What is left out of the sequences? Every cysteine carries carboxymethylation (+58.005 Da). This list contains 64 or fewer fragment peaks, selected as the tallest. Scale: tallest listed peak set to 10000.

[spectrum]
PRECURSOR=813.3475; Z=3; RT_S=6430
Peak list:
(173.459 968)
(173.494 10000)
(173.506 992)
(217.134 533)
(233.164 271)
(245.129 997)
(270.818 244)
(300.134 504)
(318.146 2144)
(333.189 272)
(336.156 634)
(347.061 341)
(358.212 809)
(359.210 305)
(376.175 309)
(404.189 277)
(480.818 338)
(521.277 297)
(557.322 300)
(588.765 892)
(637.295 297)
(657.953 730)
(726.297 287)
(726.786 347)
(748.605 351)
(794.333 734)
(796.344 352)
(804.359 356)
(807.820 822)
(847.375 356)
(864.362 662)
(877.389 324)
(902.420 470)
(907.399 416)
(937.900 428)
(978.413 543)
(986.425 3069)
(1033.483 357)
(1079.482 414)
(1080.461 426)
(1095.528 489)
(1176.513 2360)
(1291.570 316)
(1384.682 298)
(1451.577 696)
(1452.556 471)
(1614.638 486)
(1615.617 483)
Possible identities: {"FSTMPFLYCNPGDICHYASR": 0.99}
Modified residues: only the fixed ones
Formula: C108H152N26O33S3
Calculated mass: 2437.0177 Da
Bonds covered: 10 of 19
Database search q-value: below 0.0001
Stretches of unproven order: F1-T3, C9-N10, P11-D13, C15-Y17, A18-R20
Fragment ions: 245.129 -> y2-NH3, 318.146 -> b3-H2O, 333.189 -> y3, 336.156 -> b3, 358.212 -> internal PFL, 521.277 -> internal PFLY, 588.765 -> y10^2, 726.297 -> y12^2, 794.333 -> y6, 807.820 -> y13^2, 864.362 -> y14^2, 907.399 -> y7, 937.900 -> y15^2, 986.425 -> y16^2, 1176.513 -> y10, 1451.577 -> y12, 1614.638 -> y13

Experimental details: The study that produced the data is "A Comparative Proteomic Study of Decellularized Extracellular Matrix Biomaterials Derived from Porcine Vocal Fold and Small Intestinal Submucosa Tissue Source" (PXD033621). organism=Sus scrofa. Recorded for this sample: material: vocal fold; treatment: decellularized. The protease here was trypsin. Data acquired on Orbitrap Fusion.